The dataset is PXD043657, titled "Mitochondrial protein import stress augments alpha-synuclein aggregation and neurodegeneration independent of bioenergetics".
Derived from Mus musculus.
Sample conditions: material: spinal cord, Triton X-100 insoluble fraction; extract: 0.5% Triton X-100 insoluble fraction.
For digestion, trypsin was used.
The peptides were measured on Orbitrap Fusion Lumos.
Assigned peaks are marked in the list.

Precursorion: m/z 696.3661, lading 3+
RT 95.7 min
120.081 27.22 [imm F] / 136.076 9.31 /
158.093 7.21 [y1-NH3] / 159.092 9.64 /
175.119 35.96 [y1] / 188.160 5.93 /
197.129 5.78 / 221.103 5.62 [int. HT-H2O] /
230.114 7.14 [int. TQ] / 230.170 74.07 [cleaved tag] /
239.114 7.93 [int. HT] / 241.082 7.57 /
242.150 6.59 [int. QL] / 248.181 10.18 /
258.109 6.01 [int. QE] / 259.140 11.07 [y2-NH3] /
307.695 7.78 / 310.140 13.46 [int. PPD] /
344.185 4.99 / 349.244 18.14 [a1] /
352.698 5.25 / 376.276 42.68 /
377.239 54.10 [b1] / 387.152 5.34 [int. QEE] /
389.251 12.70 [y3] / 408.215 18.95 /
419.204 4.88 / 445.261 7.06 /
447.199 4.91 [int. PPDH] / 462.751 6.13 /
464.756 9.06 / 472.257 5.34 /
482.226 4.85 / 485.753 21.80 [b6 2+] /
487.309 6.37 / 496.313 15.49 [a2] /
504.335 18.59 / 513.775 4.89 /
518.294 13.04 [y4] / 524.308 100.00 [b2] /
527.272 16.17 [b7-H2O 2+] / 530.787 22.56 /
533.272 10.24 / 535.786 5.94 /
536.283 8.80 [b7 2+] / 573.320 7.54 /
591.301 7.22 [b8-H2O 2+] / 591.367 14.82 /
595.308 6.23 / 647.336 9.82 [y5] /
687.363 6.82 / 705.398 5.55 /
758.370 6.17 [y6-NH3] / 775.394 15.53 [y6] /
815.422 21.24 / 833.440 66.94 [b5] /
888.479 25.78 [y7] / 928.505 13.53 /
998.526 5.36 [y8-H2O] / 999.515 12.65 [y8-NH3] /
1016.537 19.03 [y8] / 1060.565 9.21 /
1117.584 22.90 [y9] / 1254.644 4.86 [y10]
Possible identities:
- [TMT6plex]-FFPPDHTQLQEELTR - 0.99
Modifications: a TMT 6/10/11-plex tag on the N-terminus
Formula: C92[13C]4H144N23[15N]O28
Mass error: +3.7 ppm
Explained intensity: 68%
Bond coverage: 11 of 14
Source protein: FERM, ARHGEF and pleckstrin domain-containing protein 1 (Farp1, F8VPU2)
Protein's organism: Mus musculus
Measured neutral mass: 2086.076 Da
Residues whose order the peaks leave open: P3-D5, L13-T14
Looks chimeric with: [TMT6plex]-SQQNQLLVDELSQK[TMT6plex] [z=3] - 376.276 y1, 445.261 b2, 504.335 y2, 573.320 b3, 591.367 y3, 687.363 b4, 815.422 b5, 928.505 b6